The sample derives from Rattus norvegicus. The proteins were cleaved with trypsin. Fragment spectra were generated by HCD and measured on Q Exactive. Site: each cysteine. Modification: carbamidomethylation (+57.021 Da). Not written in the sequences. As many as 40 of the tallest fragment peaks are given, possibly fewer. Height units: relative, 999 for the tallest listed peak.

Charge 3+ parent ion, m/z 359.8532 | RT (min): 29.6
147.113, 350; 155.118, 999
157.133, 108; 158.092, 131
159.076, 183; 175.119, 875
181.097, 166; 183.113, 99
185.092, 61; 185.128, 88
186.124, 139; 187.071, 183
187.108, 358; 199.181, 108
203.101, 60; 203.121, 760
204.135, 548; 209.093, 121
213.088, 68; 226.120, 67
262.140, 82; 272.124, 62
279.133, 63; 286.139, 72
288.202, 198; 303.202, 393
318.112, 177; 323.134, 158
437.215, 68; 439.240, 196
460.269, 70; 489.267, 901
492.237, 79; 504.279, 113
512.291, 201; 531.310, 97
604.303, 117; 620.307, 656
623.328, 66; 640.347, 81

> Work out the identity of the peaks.
175.119 -> y1 +R, 288.202 -> y2 +L, 512.291 -> y4 +SH, 640.347 -> y5 +Q, 226.120 -> b2 +QP, 158.092 -> y1-NH3, 623.328 -> y5-NH3, 209.093 -> b2-NH3, 323.134 -> b3-H2O

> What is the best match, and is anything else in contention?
{"QPDPQSHLR": "99%"}

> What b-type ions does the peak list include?
b2.

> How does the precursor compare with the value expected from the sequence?
+1.4 ppm, based on a calculated m/z of 359.8527.

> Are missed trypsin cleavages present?
It has none.

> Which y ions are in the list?
y1, y2, y4 and y5.